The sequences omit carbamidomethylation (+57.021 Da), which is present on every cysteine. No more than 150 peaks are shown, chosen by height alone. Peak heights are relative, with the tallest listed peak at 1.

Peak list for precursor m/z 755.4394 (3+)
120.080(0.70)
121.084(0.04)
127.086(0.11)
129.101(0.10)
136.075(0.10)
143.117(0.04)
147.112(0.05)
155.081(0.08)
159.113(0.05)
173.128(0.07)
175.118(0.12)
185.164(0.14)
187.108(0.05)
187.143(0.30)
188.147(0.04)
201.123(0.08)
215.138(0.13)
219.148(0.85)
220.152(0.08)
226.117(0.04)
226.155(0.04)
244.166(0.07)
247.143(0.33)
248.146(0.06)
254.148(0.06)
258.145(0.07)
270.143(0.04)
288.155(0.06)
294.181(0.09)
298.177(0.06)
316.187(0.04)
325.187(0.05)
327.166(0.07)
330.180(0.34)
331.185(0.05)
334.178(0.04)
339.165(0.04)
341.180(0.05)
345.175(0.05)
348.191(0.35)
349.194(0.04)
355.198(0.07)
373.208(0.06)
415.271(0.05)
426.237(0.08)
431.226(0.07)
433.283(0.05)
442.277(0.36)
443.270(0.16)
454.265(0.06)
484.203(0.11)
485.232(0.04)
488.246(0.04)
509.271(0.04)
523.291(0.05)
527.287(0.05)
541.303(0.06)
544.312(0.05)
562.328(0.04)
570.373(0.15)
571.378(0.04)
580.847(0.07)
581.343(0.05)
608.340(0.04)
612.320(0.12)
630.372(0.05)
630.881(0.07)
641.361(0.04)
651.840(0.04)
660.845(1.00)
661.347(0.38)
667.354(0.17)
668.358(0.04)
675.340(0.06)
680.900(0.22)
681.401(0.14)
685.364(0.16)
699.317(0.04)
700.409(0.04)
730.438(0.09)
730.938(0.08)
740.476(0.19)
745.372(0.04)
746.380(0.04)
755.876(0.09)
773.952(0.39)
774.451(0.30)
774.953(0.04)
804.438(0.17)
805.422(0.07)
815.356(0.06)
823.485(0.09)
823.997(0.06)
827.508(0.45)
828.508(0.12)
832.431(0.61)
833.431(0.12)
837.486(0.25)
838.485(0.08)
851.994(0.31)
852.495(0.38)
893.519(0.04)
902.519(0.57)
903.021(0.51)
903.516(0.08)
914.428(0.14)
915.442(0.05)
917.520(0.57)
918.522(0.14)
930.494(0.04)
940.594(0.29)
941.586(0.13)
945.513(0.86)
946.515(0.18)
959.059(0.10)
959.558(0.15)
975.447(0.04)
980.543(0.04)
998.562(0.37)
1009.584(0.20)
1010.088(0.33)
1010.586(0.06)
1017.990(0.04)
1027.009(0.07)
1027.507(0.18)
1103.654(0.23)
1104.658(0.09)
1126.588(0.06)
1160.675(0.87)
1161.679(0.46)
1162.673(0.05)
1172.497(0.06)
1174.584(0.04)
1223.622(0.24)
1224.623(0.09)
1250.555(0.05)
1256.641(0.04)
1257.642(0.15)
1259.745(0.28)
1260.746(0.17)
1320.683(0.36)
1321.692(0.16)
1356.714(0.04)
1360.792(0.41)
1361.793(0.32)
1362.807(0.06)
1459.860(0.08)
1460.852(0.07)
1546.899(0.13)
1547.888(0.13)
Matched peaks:
120.08: immonium F
121.08: immonium F 13C
127.09: internal PG-CO
136.08: immonium Y
155.08: internal PG
159.11: internal VS-CO
173.13: internal VT-CO
175.12: y1
187.11: internal VS
187.14: internal TI-CO
188.15: internal TI-CO 13C
201.12: internal VT
215.14: internal TI
219.15: a2
220.15: a2 13C
226.16: internal KP
247.14: b2
248.15: b2 13C
258.15: internal TGV
270.14: internal SVT-H2O
288.16: internal SVT
298.18: internal TIT-H2O
316.19: internal TIT
330.18: b3-H2O
331.19: b3-H2O 13C
334.18: internal GYL
345.18: internal TGVS
348.19: b3
349.19: b3 13C
373.21: internal TITG
442.28: y4
544.31: b5-H2O
562.33: b5
570.37: y5
571.38: y5 13C
580.85: y11²⁺
630.37: y12²⁺
680.90: y13²⁺
681.40: y13²⁺ 13C
700.41: b7-H2O
730.44: y14²⁺
730.94: y14²⁺ 13C
740.48: y7
773.95: y15²⁺
774.45: y15²⁺ 13C
774.95: y15²⁺ 13C2
823.49: y16²⁺
827.51: y8
828.51: y8 13C
851.99: y17²⁺
852.50: y17²⁺ 13C
893.52: y18-H2O²⁺
902.52: y18²⁺
903.02: y18²⁺ 13C
903.52: y18²⁺ 13C2
940.59: y9
959.06: y19²⁺
959.56: y19²⁺ 13C
980.54: b20-NH3²⁺
1009.58: y20²⁺
1010.09: y20²⁺ 13C
1010.59: y20²⁺ 13C2
1103.65: y10
1104.66: y10 13C
1160.68: y11
1161.68: y11 13C
1162.67: y11 13C2
1259.75: y12
1260.75: y12 13C
1360.79: y13
1361.79: y13 13C
1362.81: y13 13C2
1459.86: y14
1460.85: y14 13C
1546.90: y15
Possible identities:
#1 FVTITGVSVTVGYLSGIKPGIR | 0.99
Mods: none
Chemical formula: C105H174N26O29
Calculated monoisotopic mass: 2263.2940 Da
Precursor mass error: +1.0 ppm
Intensity explained: 58%
Bond coverage: 17 of 21
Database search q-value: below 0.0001
Protein match: NADH-ubiquinone oxidoreductase 21kDa subunit N-terminal domain-containing protein (KIW84_014778, A0A9D5BNZ0)
Protein's organism: Pisum sativum
Precursor neutral mass: 2263.296 Da

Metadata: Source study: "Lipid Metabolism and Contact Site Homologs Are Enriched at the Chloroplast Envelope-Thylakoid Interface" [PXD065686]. The biological source of the sample is Lathyrus oleraceus. Recorded for this sample: material: chloroplast membrane fraction; extract: sucrose gradient membrane fraction, in-gel tryptic digest. The sample was digested using trypsin. What were the spectra measured on? Orbitrap Eclipse.